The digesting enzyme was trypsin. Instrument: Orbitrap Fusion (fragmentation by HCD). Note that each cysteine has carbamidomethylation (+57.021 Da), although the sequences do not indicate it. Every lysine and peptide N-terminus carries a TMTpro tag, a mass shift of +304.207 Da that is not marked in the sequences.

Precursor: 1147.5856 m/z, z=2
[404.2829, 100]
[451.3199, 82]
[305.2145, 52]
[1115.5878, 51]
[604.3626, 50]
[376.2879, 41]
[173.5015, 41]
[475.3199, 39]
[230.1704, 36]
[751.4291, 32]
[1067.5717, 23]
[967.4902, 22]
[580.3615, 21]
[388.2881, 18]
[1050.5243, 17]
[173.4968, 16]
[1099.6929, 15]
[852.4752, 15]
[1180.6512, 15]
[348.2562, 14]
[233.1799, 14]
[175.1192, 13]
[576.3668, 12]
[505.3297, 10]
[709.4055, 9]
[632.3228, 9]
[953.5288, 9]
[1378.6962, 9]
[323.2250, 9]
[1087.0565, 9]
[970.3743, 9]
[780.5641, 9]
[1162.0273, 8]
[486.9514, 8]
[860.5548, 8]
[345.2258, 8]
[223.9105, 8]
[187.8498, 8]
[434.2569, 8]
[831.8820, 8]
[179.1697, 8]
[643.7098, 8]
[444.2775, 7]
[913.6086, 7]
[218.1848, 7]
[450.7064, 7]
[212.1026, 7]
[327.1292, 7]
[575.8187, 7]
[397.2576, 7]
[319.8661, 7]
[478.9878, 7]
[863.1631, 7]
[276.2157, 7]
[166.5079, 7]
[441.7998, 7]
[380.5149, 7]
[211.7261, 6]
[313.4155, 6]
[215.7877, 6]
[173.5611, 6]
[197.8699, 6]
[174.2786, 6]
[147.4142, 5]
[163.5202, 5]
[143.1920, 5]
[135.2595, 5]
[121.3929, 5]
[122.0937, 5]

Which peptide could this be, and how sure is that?
VAEFTTNLM[Oxidation]EEEEK, 99%

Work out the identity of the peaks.
* 404.2829 = b1+
* 451.3199 = y1+
* 305.2145 = tag ion
* 1115.5878 = precursor-CH4SO++
* 604.3626 = b3+
* 376.2879 = a1+
* 475.3199 = b2+
* 751.4291 = b4+
* 1067.5717 = b7+
* 967.4902 = y5+
* 580.3615 = y2+
* 1050.5243 = y6-CH4SO+
* 852.4752 = b5+
* 1180.6512 = b8+
* 576.3668 = a3+
* 709.4055 = y3+
* 953.5288 = b6+
* 1378.6962 = y9-CH4SO+

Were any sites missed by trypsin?
There are none.

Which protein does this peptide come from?
Myosin-9 (Myh9, A0A8J8XU90), residues 1022 to 1035.

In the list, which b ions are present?
b1, b2, b3, b4, b5, b6, b7 and b8.

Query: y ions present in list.
y1, y2, y3 and y5.